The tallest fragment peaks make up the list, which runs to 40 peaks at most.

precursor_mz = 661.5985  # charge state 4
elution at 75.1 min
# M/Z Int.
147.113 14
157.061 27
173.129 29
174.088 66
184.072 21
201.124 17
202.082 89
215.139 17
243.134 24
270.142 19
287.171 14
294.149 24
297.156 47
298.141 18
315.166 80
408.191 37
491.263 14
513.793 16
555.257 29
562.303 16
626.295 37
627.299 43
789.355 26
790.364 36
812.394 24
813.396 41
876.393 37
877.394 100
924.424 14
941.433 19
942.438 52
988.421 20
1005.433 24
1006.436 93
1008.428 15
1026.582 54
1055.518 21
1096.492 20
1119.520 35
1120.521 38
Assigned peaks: y1 147.11, y3++ 173.13, y9 1026.58, y9++ 513.79, b6-NH3 627.30
Match: TTNVVEESKDAGATTIPETKPEVVK, possible, 60%
Another precursor seems to contribute: NSLESYAFNM[+15.9949]K/2 at m/z 660.30, with b2 202.08, y2 294.15, b3 315.17, y3 408.19, y4 555.26, y5 626.30, y6 789.36, y7 876.39, y8 1005.43

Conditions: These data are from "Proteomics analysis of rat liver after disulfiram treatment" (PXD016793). The material is from Rattus norvegicus. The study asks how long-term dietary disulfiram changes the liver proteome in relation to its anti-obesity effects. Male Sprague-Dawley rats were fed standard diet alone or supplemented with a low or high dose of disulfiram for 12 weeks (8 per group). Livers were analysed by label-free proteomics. Recorded for this sample: strain: Sprague-Dawley; material: liver; treatment: none (standard diet alone); dose: 0 mg/kg body weight; medium: standard diet; time: 12 weeks. Enzymatic digestion was performed using trypsin. Fragmentation was carried out by HCD, with Q Exactive as the instrument.